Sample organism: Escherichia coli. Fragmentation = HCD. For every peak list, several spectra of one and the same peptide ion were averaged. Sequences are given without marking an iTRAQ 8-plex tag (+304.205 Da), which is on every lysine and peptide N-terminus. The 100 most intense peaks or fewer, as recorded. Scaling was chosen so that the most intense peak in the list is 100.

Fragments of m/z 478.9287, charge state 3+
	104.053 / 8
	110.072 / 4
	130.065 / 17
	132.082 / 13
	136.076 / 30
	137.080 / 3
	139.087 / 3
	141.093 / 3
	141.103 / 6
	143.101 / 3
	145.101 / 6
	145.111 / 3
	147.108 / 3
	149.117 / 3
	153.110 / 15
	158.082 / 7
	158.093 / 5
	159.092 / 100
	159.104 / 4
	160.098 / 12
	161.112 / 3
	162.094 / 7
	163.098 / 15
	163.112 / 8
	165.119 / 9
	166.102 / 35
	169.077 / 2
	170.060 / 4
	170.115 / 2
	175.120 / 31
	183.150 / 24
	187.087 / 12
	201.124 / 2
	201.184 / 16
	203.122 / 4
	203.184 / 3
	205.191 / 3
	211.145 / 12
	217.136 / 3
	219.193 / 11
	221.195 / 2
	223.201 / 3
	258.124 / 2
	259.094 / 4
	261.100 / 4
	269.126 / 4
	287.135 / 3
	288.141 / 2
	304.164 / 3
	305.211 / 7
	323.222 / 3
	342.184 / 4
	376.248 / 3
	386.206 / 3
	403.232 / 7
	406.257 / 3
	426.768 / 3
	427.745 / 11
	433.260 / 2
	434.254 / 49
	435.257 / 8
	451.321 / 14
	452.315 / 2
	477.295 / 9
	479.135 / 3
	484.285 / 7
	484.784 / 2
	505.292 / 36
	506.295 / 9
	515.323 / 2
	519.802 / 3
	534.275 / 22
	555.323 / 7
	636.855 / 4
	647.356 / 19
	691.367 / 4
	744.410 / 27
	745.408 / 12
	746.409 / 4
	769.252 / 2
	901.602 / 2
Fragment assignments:
- 175.120: y1
- 304.164: y2
- 403.232: y3
- 534.275: y4
- 647.356: y5
- 744.410: y6
- 434.254: b1
- 505.292: b2
- 691.367: b3
- 158.093: y1-NH3
- 287.135: y2-NH3
- 386.206: y3-NH3
- 406.257: a1
- 477.295: a2
- 183.150: internal PL-CO
- 211.145: internal PL
- 258.124: internal AW
- 342.184: internal PLM
- 104.053: imm. M
- 159.092: imm. W
- 305.211: cleaved tag
- 160.098: imm. W+i
- 435.257: b1+i
- 506.295: b2+i
- 745.408: y6+i
- 746.409: y6+2i
Peptide candidates:
* EAWPLMVER, 99%
Modified residues: only the fixed ones
Molecular formula: C58[13C]7H103N16[15N]O17S
Calculated monoisotopic mass: 1433.7644 Da
Share of listed intensity explained: 55%
Source protein: Lipopolysaccharide heptosyltransferase 2 (waaF, P37692)
Protein's organism: Escherichia coli
Order not fixed by the main ion series: none